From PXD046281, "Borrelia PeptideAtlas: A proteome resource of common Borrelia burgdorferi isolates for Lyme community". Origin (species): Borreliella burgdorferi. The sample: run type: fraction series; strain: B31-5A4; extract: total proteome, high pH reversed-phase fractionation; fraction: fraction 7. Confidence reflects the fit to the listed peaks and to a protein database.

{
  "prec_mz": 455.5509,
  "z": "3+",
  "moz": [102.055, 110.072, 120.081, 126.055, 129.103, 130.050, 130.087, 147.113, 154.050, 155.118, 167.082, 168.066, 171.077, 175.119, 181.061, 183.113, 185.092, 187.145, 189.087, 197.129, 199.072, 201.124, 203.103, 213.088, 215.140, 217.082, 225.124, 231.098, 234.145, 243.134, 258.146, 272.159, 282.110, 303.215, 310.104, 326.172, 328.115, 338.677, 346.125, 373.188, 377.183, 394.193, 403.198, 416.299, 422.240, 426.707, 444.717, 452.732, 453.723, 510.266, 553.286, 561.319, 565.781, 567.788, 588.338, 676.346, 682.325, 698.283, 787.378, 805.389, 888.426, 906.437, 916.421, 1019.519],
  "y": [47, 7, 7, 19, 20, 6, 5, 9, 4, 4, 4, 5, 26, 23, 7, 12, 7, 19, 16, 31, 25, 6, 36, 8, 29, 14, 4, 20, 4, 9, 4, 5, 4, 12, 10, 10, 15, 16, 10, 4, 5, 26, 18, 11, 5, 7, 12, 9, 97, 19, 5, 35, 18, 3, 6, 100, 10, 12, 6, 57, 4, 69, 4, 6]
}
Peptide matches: no peptide assigned